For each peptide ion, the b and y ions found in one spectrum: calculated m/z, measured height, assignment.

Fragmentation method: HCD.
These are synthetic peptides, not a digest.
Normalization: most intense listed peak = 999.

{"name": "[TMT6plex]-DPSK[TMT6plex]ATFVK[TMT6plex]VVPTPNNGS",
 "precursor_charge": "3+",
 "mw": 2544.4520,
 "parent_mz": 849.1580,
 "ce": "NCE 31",
 "mz_array": [163.07, 277.11, 345.20, 391.16, 443.77, 479.29, 488.21, 529.82, 589.26, 603.35, 652.88, 686.31, 785.38, 831.51, 881.05, 930.58, 957.58, 979.11, 1029.63, 1101.14, 1135.18, 1241.71],
 "intensity_array": [10, 30, 240, 20, 20, 20, 559, 50, 30, 60, 60, 340, 60, 260, 450, 999, 10, 20, 290, 60, 40, 10],
 "assignment": ["y2", "y3", "b1", "y4", "b4(2+)", "b5(2+)", "y5", "b6(2+)", "y6", "b7(2+)", "b8(2+)", "y7", "y8", "b9(2+)", "b10(2+)", "b11(2+)", "b5", "b12(2+)", "b13(2+)", "y17(2+)", "b15(2+)", "y10"]}

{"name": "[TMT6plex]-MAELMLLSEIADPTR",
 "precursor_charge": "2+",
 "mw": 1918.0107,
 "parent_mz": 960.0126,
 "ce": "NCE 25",
 "mz_array": [175.12, 361.21, 373.22, 432.25, 488.25, 559.28, 561.29, 672.37, 674.37, 801.41, 805.41, 888.44, 918.50, 1001.53, 1031.58, 1114.61, 1118.62, 1245.65, 1247.66, 1358.73, 1360.74, 1431.78, 1487.78, 1546.81, 1558.81],
 "intensity_array": [50, 100, 999, 70, 70, 40, 110, 80, 100, 20, 100, 120, 120, 80, 130, 70, 40, 100, 60, 60, 70, 50, 50, 529, 70],
 "assignment": ["y1", "b1", "y3", "b2", "y4", "y5", "b3", "y6", "b4", "y7", "b5", "y8", "b6", "y9", "b7", "y10", "b8", "y11", "b9", "y12", "b10", "b11", "y13", "b12", "y14"]}

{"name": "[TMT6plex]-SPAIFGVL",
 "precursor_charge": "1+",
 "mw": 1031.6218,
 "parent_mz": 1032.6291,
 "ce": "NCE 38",
 "mz_array": [231.17, 317.20, 414.26, 435.26, 485.29, 598.38, 716.43, 745.44, 802.47, 901.53],
 "intensity_array": [20, 709, 40, 10, 999, 480, 10, 160, 200, 40],
 "assignment": ["y2", "b1", "b2", "y4", "b3", "b4", "y7", "b5", "b6", "b7"]}

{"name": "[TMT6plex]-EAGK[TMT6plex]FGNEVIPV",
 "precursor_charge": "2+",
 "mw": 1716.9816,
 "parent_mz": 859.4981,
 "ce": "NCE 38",
 "mz_array": [215.14, 328.22, 359.21, 430.25, 524.81, 581.83, 646.36, 695.89, 752.43, 844.53, 1162.66, 1291.70, 1390.77],
 "intensity_array": [300, 20, 60, 20, 10, 130, 999, 549, 140, 20, 20, 50, 30],
 "assignment": ["y2", "y3", "b1", "b2", "b6(2+)", "b7(2+)", "b8(2+)", "b9(2+)", "b10(2+)", "b4", "b7", "b8", "b9"]}

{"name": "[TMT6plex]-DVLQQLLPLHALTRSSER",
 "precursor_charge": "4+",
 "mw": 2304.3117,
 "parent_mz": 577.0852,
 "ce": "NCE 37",
 "mz_array": [175.12, 345.20, 352.86, 390.55, 422.90, 444.27, 460.25, 460.60, 478.23, 528.78, 557.35, 585.32, 633.85, 685.41, 690.39, 746.93, 810.96, 813.47, 926.55],
 "intensity_array": [90, 30, 40, 10, 70, 240, 30, 10, 20, 130, 340, 60, 999, 190, 210, 120, 60, 210, 70],
 "assignment": ["y1", "b1", "y9(3+)", "y10(3+)", "y11(3+)", "b2", "y8(2+)", "y12(3+)", "y4", "y9(2+)", "b3", "y10(2+)", "y11(2+)", "b4", "y12(2+)", "y13(2+)", "y14(2+)", "b5", "b6"]}

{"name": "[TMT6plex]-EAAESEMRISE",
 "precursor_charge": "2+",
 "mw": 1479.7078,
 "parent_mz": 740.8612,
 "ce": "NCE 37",
 "mz_array": [235.09, 359.21, 430.25, 501.29, 567.28, 623.82, 630.33, 635.32, 667.33, 717.36, 846.40, 851.39, 977.44, 980.44, 1051.47, 1122.51],
 "intensity_array": [240, 749, 380, 400, 809, 90, 599, 809, 200, 400, 999, 440, 210, 140, 220, 519],
 "assignment": ["y2", "b1", "b2", "b3", "b8(2+)", "b9(2+)", "b4", "y5", "b10(2+)", "b5", "b6", "y7", "b7", "y8", "y9", "y10"]}

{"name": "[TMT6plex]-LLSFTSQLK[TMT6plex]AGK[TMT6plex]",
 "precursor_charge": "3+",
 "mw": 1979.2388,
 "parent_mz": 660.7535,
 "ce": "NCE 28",
 "mz_array": [343.25, 376.28, 431.30, 433.30, 456.34, 487.84, 504.33, 543.37, 551.87, 595.39, 645.91, 690.44, 719.45, 738.96, 762.96, 774.48, 791.49, 802.99, 819.50, 861.59, 878.52, 974.68, 1006.58, 1102.73, 1119.66, 1189.77, 1290.81, 1437.88, 1524.92],
 "intensity_array": [749, 130, 260, 370, 410, 230, 529, 250, 110, 210, 270, 170, 310, 589, 779, 230, 150, 70, 999, 190, 90, 90, 140, 30, 100, 50, 40, 10, 20],
 "assignment": ["b1", "y1", "y4(2+)", "y2", "b2", "y5(2+)", "y3", "b3", "y6(2+)", "y7(2+)", "y8(2+)", "b4", "y9(2+)", "b9(2+)", "y10(2+)", "b10(2+)", "b5", "b11(2+)", "y11(2+)", "y4", "b6", "y5", "b7", "y6", "b8", "y7", "y8", "y9", "y10"]}

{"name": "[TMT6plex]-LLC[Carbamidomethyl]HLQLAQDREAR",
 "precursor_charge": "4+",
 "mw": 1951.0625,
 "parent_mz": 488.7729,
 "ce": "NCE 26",
 "mz_array": [246.16, 266.15, 377.22, 423.21, 433.76, 446.24, 456.34, 479.76, 497.79, 543.79, 554.33, 569.65, 600.33, 616.37, 668.86, 753.43],
 "intensity_array": [154, 154, 538, 77, 230, 77, 77, 307, 154, 999, 77, 154, 768, 307, 154, 154],
 "assignment": ["y2", "y4(2+)", "b4(2+)", "y7(2+)", "b5(2+)", "y11(3+)", "b2", "y8(2+)", "b6(2+)", "y9(2+)", "b7(2+)", "b12(3+)", "y10(2+)", "b3", "y11(2+)", "b4"]}

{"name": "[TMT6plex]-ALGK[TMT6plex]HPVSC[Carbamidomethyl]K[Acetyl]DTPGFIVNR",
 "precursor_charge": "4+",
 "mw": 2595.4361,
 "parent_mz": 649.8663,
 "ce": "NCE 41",
 "mz_array": [175.12, 289.16, 301.21, 322.55, 354.90, 387.92, 388.23, 401.73, 414.29, 414.79, 416.93, 471.31, 483.32, 501.31, 531.84, 565.32, 581.38, 624.90, 648.38, 704.91, 705.40, 802.46, 828.57, 847.48, 903.50, 965.63, 1018.53, 1435.70],
 "intensity_array": [170, 60, 110, 100, 20, 40, 150, 70, 60, 320, 30, 30, 999, 130, 100, 40, 150, 50, 100, 30, 320, 420, 40, 70, 70, 30, 40, 10],
 "assignment": ["y1", "y2", "b1", "b5(3+)", "b6(3+)", "b7(3+)", "y3", "y7(2+)", "b2", "b4(2+)", "b8(3+)", "b3", "b5(2+)", "y4", "b6(2+)", "b11(3+)", "b7(2+)", "b8(2+)", "y5", "b9(2+)", "y6", "y7", "b4", "b11(2+)", "y8", "b5", "y9", "y12"]}

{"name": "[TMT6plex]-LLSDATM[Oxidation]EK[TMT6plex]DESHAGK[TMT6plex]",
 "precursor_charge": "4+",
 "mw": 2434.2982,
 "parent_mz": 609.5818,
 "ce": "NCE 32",
 "mz_array": [321.20, 343.25, 364.72, 376.28, 429.24, 433.30, 443.92, 456.34, 486.75, 486.94, 504.33, 535.95, 543.37, 569.63, 641.39, 644.66, 658.40, 665.38, 668.34, 687.35, 698.36, 728.43, 729.43, 729.90, 732.41, 789.93, 803.42, 830.48, 853.94, 854.45, 857.47, 889.46, 897.96, 966.49, 972.49, 1106.56],
 "intensity_array": [370, 70, 310, 70, 130, 829, 40, 50, 20, 20, 999, 30, 20, 40, 100, 240, 300, 60, 150, 20, 40, 60, 180, 90, 60, 220, 50, 70, 30, 320, 100, 90, 320, 10, 20, 10],
 "assignment": ["y4(2+)", "b1", "y5(2+)", "y1", "y6(2+)", "y2", "y8(3+)", "b2", "y7(2+)", "y9(3+)", "y3", "y10(3+)", "b3", "y11(3+)", "y4", "b13(3+)", "b4", "y8(2+)", "b14(3+)", "b15(3+)", "y15(3+)", "y5", "b5", "y9(2+)", "b9(2+)", "b10(2+)", "y10(2+)", "b6", "y11(2+)", "b11(2+)", "y6", "y12(2+)", "b12(2+)", "b13(2+)", "y7", "b8"]}

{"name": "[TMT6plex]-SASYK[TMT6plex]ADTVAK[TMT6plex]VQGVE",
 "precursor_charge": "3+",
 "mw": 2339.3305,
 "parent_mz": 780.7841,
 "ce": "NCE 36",
 "mz_array": [148.06, 247.13, 304.15, 317.20, 388.24, 432.21, 475.27, 498.30, 533.82, 591.33, 638.33, 641.86, 691.39, 726.91, 852.01, 888.54, 905.54, 933.54, 955.07, 959.57, 977.06, 1012.58, 1019.10, 1047.61, 1058.64, 1066.63, 1159.69, 1181.66, 1345.75],
 "intensity_array": [40, 20, 10, 90, 70, 30, 60, 110, 90, 999, 50, 120, 160, 110, 20, 50, 40, 40, 30, 80, 30, 30, 50, 30, 30, 10, 110, 30, 10],
 "assignment": ["y1", "y2", "y3", "b1", "b2", "y4", "b3", "b5(2+)", "b6(2+)", "b7(2+)", "b4", "b8(2+)", "b9(2+)", "b10(2+)", "y12(2+)", "y6", "b11(2+)", "y13(2+)", "b12(2+)", "y7", "y14(2+)", "y15(2+)", "b13(2+)", "b14(2+)", "y8", "b6", "y9", "b7", "y11"]}

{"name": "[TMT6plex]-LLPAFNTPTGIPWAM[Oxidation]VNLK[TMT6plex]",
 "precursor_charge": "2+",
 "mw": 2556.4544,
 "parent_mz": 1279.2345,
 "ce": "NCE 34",
 "mz_array": [343.25, 376.28, 456.34, 489.36, 553.39, 603.40, 624.43, 702.47, 771.50, 849.51, 885.54, 920.54, 986.59, 1051.57, 1184.69, 1203.68, 1241.71, 1354.79, 1373.78, 1571.88, 1672.93],
 "intensity_array": [509, 240, 999, 100, 40, 200, 180, 100, 140, 70, 190, 50, 330, 50, 50, 450, 130, 370, 40, 120, 30],
 "assignment": ["b1", "y1", "b2", "y2", "b3", "y3", "b4", "y4", "b5", "y5", "b6", "y6", "b7", "y17(2+)", "b9", "y8", "b10", "b11", "y10", "y12", "y13"]}